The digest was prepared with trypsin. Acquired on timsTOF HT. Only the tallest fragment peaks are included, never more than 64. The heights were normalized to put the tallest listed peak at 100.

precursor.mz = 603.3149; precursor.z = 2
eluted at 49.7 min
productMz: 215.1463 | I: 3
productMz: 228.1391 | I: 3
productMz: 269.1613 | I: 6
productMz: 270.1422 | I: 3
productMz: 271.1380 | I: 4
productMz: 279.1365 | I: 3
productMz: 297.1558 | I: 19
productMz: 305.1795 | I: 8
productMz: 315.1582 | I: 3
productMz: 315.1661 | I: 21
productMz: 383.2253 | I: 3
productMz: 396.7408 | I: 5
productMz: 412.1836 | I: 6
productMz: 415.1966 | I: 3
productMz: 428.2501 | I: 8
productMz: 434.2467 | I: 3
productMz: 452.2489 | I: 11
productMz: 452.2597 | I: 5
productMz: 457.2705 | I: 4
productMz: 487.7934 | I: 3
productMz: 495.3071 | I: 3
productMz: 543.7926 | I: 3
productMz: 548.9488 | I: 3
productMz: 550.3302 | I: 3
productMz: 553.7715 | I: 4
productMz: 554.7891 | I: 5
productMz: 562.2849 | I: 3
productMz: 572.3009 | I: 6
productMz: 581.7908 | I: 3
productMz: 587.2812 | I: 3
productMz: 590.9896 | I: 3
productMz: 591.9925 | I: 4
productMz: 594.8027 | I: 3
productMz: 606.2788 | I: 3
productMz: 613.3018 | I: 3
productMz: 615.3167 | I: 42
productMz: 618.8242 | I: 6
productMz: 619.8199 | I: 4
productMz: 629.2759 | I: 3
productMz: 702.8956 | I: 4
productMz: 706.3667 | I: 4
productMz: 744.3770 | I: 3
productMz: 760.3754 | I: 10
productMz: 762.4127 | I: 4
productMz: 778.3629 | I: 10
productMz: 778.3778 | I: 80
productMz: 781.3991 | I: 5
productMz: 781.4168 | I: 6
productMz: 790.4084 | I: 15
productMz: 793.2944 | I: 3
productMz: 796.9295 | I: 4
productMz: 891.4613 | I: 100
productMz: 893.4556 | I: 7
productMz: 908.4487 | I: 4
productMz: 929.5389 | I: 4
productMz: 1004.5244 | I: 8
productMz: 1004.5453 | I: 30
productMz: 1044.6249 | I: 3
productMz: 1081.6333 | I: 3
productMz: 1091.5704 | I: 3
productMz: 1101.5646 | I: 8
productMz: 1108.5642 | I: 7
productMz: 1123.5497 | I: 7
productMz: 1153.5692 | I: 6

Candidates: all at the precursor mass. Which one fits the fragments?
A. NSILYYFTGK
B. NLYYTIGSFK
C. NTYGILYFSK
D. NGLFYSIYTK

A, i.e. NSILYYFTGK. Totals of matched b and y ions: 9 for A, 1 for B, 1 for C and 1 for D.

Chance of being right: 99%
Explained peaks: 297.16 is b(3)-H2O; 305.18 is y(3); 315.17 is b(3); 412.18 is int. YFT; 428.25 is b(4); 452.25 is y(4); 594.80 is precursor-NH3^2; 615.32 is y(5); 778.38 is y(6); 891.46 is y(7); 1004.55 is y(8); 1091.57 is y(9)